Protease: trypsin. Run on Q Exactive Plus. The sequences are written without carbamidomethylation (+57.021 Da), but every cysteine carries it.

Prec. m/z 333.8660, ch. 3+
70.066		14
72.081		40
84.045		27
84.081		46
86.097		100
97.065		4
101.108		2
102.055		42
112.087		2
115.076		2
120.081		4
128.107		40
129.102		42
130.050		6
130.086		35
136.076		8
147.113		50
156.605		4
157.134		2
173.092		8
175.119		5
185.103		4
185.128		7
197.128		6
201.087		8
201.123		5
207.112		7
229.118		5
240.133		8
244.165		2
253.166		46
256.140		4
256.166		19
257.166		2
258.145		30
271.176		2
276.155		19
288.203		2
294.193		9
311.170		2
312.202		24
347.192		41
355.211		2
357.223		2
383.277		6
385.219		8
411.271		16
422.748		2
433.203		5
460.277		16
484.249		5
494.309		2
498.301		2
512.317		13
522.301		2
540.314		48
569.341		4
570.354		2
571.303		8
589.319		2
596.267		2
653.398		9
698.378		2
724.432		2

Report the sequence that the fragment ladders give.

For the precursor at m/z 333.8660 in charge state 3+, the neutral mass is 998.576 Da.

The y series is read from the C-terminus and starts from water plus a proton (19.018):
y1 147.113: +128.095 = K
y2 276.155: +129.042 = E
y3 347.192: +71.037 = A
y4 460.277: +113.085 = L/I
y5 589.319: +129.042 = E
Between the last y ion and the whole peptide (MH+): 410.26 = a stretch that the mass alone does not identify

The b-ion series, read from the N-terminus, with a start of 1.007 (one proton):
b(n) 312.202: +311.195 = a stretch that the mass alone does not identify
b(n) 411.271: +99.069 = V
b(n) 540.314: +129.043 = E
b(n) 653.398: +113.084 = L/I
b(n) 724.432: +71.034 = A
How far from the last b ion to MH+ minus water? 257.14 = possibly E + K, or R + T (order not shown)

Reading, N- to C-terminus: <gap 311.195>VELAEK (unresolved stretches are given as masses). Each L may be isoleucine.

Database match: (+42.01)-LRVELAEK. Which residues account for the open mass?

311.195 = (+42.01)-LR (calculated 311.196)
Its calculated mass is 998.576 Da, and the precursor gives 998.576.

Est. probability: 90%
Fragment matches:
  72.081 V immonium
  84.045 E-H2O immonium
  84.081 K-NH3 immonium
  86.097 L/I immonium
  101.108 K immonium
  102.055 E immonium
  112.087 R-NH3 immonium
  128.107 a1
  129.102 y1-H2O
  130.086 y1-NH3
  147.113 y1
  156.605 b2++
  157.134 internal-LA-CO
  173.092 internal-AE-CO
  185.128 internal-LA
  201.087 internal-AE
  201.123 internal-VE-CO
  229.118 internal-VE
  258.145 y2-H2O
  276.155 y2
  294.193 b2-H2O
  312.202 b2
  347.192 y3
  383.277 a3
  385.219 internal-RVE
  411.271 b3
  422.748 y7++
  460.277 y4
  498.301 internal-RVEL
  512.317 a4
  522.301 b4-H2O
  540.314 b4
  571.303 y5-H2O
  589.319 y5
  653.398 b5
  724.432 b6